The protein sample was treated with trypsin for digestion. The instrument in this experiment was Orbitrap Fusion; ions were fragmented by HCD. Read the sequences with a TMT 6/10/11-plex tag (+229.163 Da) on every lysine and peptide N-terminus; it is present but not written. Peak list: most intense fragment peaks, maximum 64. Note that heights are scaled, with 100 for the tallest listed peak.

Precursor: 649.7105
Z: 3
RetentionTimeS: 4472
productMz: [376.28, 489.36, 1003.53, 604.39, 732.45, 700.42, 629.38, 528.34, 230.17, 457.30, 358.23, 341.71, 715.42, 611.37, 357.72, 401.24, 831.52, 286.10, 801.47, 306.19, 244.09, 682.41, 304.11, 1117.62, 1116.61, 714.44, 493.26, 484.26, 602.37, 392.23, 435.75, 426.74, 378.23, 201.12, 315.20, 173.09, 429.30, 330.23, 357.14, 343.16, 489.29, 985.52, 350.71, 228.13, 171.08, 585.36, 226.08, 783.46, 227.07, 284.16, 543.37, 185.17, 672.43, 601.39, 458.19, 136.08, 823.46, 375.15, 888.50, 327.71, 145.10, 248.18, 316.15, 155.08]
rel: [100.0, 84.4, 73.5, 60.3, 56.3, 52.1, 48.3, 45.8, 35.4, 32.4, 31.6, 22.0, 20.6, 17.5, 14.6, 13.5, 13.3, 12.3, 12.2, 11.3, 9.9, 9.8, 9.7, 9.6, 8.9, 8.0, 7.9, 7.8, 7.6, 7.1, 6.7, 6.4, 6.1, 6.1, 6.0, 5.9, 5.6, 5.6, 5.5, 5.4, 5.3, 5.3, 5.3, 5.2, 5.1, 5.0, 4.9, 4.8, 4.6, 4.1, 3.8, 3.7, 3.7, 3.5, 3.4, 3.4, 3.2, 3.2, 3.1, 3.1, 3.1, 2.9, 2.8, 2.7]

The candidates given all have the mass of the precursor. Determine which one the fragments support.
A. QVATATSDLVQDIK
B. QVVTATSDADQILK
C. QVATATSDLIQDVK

Candidate A: QVATATSDLVQDIK.

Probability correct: 99%
Fragment matches: 376.28 is y1+, 489.36 is y2+, 604.39 is y3+, 732.45 is y4+, 831.52 is y5+, 358.23 is b1+, 457.30 is b2+, 528.34 is b3+, 629.38 is b4+, 700.42 is b5+, 801.47 is b6+, 888.50 is b7+, 1003.53 is b8+, 1116.61 is b9+, 714.44 is y4-H2O+, 715.42 is y4-NH3+, 357.72 is y4-H2O++, 611.37 is b4-H2O+, 682.41 is b5-H2O+, 783.46 is b6-H2O+, 985.52 is b8-H2O+, 330.23 is a1+, 429.30 is a2+, 601.39 is a4+, 672.43 is a5+, 145.10 is internal-AT-CO, 155.08 is internal-AT-H2O, 173.09 is internal-AT, 228.13 is internal-VQ, 244.09 is internal-QD, 286.10 is internal-TSD-H2O, 304.11 is internal-TSD, 316.15 is internal-SDL, 343.16 is internal-VQD, 375.15 is internal-ATSD, 230.17 is tag ion, 1117.62 is b9+ iso1